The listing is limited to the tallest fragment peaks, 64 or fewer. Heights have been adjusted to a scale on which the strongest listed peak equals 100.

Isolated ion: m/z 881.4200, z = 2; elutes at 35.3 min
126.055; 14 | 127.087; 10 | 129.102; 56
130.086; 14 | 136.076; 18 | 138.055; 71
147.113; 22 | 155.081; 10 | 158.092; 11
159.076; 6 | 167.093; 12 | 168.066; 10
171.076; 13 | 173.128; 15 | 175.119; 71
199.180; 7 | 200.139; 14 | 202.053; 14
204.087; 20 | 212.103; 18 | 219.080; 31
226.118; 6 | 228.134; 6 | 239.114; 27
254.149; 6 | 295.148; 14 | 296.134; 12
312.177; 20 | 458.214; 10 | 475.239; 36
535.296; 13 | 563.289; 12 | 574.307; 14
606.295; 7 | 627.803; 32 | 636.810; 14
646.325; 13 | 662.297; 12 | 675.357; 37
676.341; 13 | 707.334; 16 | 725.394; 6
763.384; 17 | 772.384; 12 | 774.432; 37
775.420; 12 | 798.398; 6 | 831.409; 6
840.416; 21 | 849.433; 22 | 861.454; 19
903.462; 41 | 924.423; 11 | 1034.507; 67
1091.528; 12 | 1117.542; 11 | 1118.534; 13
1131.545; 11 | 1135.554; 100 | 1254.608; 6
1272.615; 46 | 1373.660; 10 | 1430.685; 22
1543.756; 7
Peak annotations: y1+ = 175.119, y2+ = 312.177, y3+ = 475.239, y4+ = 574.307, y5+ = 675.357, y7+ = 903.462, y8+ = 1034.507, y9+ = 1135.554, y10+ = 1272.615, y10++ = 636.810, y11+ = 1373.660, y12+ = 1430.685, y13+ = 1543.756, y13++ = 772.384, b2+ = 219.080, y1-NH3+ = 158.092, y2-NH3+ = 295.148, y3-NH3+ = 458.214, y9-H2O+ = 1117.542, y9-NH3+ = 1118.534, y10-H2O+ = 1254.608, y10-H2O++ = 627.803, y12-NH3++ = 707.334, y13-H2O++ = 763.384, b2-CH4SO+ = 155.081, b6-CH4SO+ = 563.289, b9-CH4SO+ = 924.423, int(GT) = 159.076, int(TH) = 239.114, int(GTH) = 296.134, Imm-Y = 136.076
Peptide candidates: {"AM(ox)LGTHTMEVTVYHR": "99%"}
Mass error: -4.7 ppm | Matched intensity: 58% | Backbone bonds with an ion: 12 of 14 | Protein's organism: Homo sapiens | Precursor neutral mass: 1760.825 Da | Order taken from the database: A1-M2, E9-V10

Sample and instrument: Species sampled: Homo sapiens. Sample conditions: material: lymph node metastasis tissue; clinical group: metastatic melanoma; extract: tryptic peptides, SCX fractionated; method: nano-LC C18, Q Exactive top10 DDA; fraction: SCX fraction 500 mM KCl. The digestion used trypsin. The technique used to fragment the peptides was HCD.